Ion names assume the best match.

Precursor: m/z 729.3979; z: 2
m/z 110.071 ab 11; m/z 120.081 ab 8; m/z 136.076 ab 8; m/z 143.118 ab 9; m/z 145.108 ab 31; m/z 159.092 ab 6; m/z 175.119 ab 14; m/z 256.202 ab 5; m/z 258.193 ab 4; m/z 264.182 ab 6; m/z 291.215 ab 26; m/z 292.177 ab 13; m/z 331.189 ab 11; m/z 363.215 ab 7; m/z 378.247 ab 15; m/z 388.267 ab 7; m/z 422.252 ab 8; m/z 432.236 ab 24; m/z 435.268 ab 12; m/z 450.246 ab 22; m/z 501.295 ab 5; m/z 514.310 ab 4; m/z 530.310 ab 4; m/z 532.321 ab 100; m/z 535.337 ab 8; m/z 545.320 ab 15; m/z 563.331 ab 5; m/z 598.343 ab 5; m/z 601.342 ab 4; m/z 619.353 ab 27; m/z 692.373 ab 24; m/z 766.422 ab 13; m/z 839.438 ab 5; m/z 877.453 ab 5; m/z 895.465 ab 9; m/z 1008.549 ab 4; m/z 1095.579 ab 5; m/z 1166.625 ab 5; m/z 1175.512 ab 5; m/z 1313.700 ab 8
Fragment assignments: 291.215 [y(1) +K[iTRAQ4plex]] | 378.247 [y(2) +S] | 435.268 [y(3) +G] | 532.321 [y(4) +P] | 619.353 [y(5) +S] | 766.422 [y(6) +F] | 895.465 [y(7) +E] | 1008.549 [y(8) +L] | 1095.579 [y(9) +S] | 1166.625 [y(10) +A] | 292.177 [b(1) +[iTRAQ4plex]-F] | 363.215 [b(2) +A] | 450.246 [b(3) +S] | 563.331 [b(4) +L] | 692.373 [b(5) +E] | 839.438 [b(6) +F] | 514.310 [y(4)-H2O] | 601.342 [y(5)-H2O] | 877.453 [y(7)-H2O] | 432.236 [b(3)-H2O] | 545.320 [b(4)-H2O] | 264.182 [a(1)] | 422.252 [a(3)] | 535.337 [a(4)] | 120.081 [immonium F] | 145.108 [tag ion]
Proposed sequence: [iTRAQ4plex]-FASLEFSPGSK[iTRAQ4plex] [0.99]
Precursor mass error: +0.5 ppm | Bond coverage: 10 of 10 | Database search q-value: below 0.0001 | Protein: ER membrane protein complex subunit 1 (Emc1, Q8C7X2) | Protein's organism: Mus musculus | Precursor neutral mass: 1456.781 Da | Order not shown by the fragments: none

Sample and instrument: The sample material stems from Mus musculus. The sample: material: sperm; itraq mix: Cmtm4 knockout and wild type. The peptides come from proteins digested with trypsin. Source instrument: Q Exactive.